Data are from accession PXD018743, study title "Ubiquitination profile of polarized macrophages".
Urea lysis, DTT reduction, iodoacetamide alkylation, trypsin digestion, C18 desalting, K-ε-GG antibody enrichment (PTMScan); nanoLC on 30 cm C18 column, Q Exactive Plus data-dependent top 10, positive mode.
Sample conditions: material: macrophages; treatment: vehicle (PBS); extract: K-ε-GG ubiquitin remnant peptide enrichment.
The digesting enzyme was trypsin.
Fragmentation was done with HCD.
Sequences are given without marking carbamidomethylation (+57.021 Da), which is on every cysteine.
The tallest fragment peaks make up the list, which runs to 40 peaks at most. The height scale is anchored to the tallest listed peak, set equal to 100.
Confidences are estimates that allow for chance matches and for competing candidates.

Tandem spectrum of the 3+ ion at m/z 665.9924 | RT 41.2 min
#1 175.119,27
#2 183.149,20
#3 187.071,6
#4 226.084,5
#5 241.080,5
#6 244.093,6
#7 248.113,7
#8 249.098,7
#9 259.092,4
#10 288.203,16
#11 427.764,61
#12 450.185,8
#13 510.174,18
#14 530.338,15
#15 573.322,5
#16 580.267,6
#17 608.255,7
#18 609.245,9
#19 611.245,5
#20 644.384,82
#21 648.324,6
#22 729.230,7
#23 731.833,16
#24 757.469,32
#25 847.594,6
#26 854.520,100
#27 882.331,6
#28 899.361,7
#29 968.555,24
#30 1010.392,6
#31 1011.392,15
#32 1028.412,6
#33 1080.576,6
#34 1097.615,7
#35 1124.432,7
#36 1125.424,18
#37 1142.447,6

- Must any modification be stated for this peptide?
  Yes - oxidation on M3 and a diglycine remnant of ubiquitin on K14.

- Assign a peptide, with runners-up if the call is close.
  QHM(ox)NVSGEENPLNK(gg)LR (prob. 0.99)

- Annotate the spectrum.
  175.12,y1
187.07,internal-GE
241.08,internal-EE-H2O
244.09,internal-EN
248.11,b2-H2O
249.10,b2-NH3
259.09,internal-EE
288.20,y2
427.76,y6++
450.19,b8++
510.17,b4-NH3
530.34,y3
608.26,b5-H2O
609.25,b5-NH3
611.25,b11-H2O++
644.38,y4
757.47,y5
854.52,y6
882.33,b8-NH3
899.36,b8
968.56,y7
1010.39,b9-H2O
1011.39,b9-NH3
1028.41,b9
1080.58,y8-NH3
1097.62,y8
1124.43,b10-H2O
1125.42,b10-NH3
1142.45,b10

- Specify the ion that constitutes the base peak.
  The identity of the m/z 854.520 peak is y6: the last 6 residues (PLNKLR), charge 1+.

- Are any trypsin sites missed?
  None were missed.

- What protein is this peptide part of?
  Aminopeptidase B (Rnpep, Q8VCT3), residues 381 to 396.

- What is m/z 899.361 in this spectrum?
  That peak, m/z 899.361, is b8: the first 8 residues (QHMNVSGE), charge 1+.